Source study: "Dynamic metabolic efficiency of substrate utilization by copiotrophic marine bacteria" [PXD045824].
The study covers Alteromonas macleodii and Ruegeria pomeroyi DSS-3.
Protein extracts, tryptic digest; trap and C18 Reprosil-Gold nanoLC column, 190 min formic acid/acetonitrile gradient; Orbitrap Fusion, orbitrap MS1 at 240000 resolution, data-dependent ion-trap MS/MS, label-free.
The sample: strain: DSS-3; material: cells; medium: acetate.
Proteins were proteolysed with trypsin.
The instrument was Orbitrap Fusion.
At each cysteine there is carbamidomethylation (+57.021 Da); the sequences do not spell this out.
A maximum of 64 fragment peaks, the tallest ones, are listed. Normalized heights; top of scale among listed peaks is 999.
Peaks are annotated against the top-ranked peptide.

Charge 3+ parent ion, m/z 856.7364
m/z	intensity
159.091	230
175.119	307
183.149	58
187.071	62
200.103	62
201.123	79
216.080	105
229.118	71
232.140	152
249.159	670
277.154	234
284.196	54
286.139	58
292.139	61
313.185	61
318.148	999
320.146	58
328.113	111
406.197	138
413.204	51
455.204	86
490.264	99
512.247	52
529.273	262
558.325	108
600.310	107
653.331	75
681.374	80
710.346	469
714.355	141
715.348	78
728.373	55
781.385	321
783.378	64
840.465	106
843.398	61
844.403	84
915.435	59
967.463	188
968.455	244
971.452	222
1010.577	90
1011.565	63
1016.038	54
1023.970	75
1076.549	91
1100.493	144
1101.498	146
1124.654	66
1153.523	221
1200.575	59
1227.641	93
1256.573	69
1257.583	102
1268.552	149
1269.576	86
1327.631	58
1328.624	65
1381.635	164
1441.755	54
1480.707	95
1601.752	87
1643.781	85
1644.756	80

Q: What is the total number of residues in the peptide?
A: Peptide length = 22 residues.

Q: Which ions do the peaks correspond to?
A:
mz,ion
175.119,y1 +R
490.264,y4 +TVD
653.331,y5 +Y
710.346,y6 +G
781.385,y7 +A
967.463,y8 +W
1153.523,y10 +GE
1268.552,y11 +D
1381.635,y12 +L
1480.707,y13 +V
1643.781,y14 +Y
277.154,b2 +YI
406.197,b3 +E
1601.752,b14
1023.970,y18-NH3^2
249.159,a2
187.071,internal GE
201.123,internal TV
229.118,internal EV
286.139,internal LDG
292.139,internal PGH
455.204,internal PGHY
159.091,immonium W

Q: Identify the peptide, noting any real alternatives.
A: {"YIEVEPGHYVLDGEWAGYTVDR": "99%"}

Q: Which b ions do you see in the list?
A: b2, b3 and b14.

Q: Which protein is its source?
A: Glutathione import ATP-binding protein GsiA (SPO2813, Q5LPN5, Ruegeria pomeroyi), residues 590 to 611.

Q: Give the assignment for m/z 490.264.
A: What appears at m/z 490.264 is y4, namely the last 4 residues (TVDR), charge 1+.